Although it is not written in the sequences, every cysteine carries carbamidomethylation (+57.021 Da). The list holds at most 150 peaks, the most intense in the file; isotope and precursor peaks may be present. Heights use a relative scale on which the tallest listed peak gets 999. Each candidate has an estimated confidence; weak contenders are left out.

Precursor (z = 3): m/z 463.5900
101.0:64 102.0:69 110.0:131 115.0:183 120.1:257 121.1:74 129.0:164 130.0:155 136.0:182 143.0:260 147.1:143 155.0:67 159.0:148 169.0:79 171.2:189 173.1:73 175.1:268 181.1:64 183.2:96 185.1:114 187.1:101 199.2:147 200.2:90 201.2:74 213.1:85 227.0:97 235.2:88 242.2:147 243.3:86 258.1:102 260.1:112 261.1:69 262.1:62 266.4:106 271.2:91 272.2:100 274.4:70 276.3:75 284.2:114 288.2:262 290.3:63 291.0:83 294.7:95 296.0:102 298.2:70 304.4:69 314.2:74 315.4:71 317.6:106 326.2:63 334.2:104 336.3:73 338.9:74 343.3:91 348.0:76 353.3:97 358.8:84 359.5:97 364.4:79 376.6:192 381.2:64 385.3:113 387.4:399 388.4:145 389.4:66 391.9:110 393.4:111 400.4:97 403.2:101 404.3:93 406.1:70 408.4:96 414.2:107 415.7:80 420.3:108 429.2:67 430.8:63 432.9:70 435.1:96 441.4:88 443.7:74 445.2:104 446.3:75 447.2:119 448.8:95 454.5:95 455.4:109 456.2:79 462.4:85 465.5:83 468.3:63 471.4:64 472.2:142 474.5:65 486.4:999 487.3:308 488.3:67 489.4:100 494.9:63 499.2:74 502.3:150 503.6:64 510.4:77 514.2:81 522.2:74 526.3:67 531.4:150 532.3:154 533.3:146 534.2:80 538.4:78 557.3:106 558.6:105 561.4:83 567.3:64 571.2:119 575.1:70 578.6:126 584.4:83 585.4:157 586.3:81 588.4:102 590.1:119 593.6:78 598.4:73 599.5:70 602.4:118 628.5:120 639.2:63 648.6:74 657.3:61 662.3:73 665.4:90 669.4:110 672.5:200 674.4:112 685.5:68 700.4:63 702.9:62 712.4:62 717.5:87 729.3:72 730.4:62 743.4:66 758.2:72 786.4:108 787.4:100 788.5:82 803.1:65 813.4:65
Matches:
#1 AALQM[+15.9949]ADSVVVLR 0.99
Formula: C59H105N17O19S
Intensity explained: 20%
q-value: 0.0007
Protein match: ABC transporter transmembrane region domain-containing protein (TGME49_209190, A0A125YYJ9)
Position in protein: 742-754
Stretches of unproven order: A1-M5
Peak labels: 175.1 y1, 271.2 y2-17, 288.2 y2, 387.4 y3, 388.4 y3 isotope, 486.4 y4, 487.3 y4 isotope, 531.4 b5, 585.4 y5, 586.3 y5 isotope, 602.4 b6, 672.5 y6

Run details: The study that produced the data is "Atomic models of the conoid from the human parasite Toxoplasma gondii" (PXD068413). Species sampled: Toxoplasma gondii. Protease for the digest: trypsin. Analysis was carried out on Orbitrap Eclipse. Fragment m/z values are accurate only to about 0.5.